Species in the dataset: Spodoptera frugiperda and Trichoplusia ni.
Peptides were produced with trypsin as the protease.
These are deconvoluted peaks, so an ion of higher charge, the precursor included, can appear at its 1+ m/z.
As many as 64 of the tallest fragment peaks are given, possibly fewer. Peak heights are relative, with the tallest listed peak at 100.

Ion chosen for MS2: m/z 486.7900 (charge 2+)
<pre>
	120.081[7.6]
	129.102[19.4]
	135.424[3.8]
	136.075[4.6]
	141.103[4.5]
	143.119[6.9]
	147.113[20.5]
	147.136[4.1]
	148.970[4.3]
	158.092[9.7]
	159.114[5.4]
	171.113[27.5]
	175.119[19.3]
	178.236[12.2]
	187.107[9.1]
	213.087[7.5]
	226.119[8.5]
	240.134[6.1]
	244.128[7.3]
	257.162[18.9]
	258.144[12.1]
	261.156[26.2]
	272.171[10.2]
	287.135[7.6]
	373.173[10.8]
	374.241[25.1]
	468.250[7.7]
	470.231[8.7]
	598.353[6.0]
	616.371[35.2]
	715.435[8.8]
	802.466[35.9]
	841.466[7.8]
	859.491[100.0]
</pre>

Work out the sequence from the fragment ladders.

From precursor m/z 486.7900 and charge 2+, the neutral mass comes to 971.565 Da.

Starting from water plus a proton (19.018), the y series reads from the C-terminus:
y1 147.113: +128.095 = K
y2 261.156: +114.043 = N
y3 374.241: +113.085 = L/I
y5 616.371: +242.130 = a gap, perhaps E + L/I, or K + N
y6 715.435: +99.064 = V
y7 802.466: +87.031 = S
y8 859.491: +57.025 = G
Beyond the last y ion, up to the whole peptide (MH+): 113.08 = L/I

From the N-terminus, the b series, with one proton (1.007) as its origin:
b2 171.113: +170.106 = a gap, perhaps A + V, or G + L/I
b3 258.144: +87.031 = S

Sequence with mass gaps: LGSV(242.130 Da)LNK. Read L as L or I.

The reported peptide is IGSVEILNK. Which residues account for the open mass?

242.130 Da is EI, whose residues add up to 242.127.
Whole peptide: calculated 971.565 Da, measured 971.565.

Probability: 0.99
Ion assignments: 129.102 is y1-H2O | 143.119 is a2 | 147.113 is y1 | 159.114 is int SV-CO | 171.113 is b2 | 187.107 is int SV | 240.134 is b3-H2O | 244.128 is y2-NH3 | 258.144 is b3 | 261.156 is y2 | 373.173 is int GSVE | 374.241 is y3 | 468.250 is b5-H2O | 598.353 is y5-H2O | 616.371 is y5 | 715.435 is y6 | 802.466 is y7 | 841.466 is y8-H2O | 859.491 is y8